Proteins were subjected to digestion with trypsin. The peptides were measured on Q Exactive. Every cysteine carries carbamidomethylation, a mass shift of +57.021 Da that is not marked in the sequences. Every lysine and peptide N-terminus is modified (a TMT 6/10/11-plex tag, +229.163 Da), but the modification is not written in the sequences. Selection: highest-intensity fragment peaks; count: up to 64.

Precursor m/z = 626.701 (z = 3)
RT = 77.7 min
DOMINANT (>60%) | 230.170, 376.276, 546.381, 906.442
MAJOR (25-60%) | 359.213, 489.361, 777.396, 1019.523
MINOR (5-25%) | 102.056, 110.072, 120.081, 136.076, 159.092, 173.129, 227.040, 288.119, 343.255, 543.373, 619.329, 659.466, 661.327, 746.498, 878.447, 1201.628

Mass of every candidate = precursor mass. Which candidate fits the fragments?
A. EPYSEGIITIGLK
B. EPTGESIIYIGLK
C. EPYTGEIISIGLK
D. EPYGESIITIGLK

It's C: EPYTGEIISIGLK. Looking at matched b and y ions, we get 6 for A, 5 for B, 10 for C and 6 for D.

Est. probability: 99%
Ions assigned: y1 (376.276), y2 (489.361), y3 (546.381), y4 (659.466), y5 (746.498), b1 (359.213), b3 (619.329), b5 (777.396), b6 (906.442), b7 (1019.523), b9-H2O (1201.628), a6 (878.447), int TGE (288.119), imm E (102.056), imm Y (136.076), cleaved tag (230.170)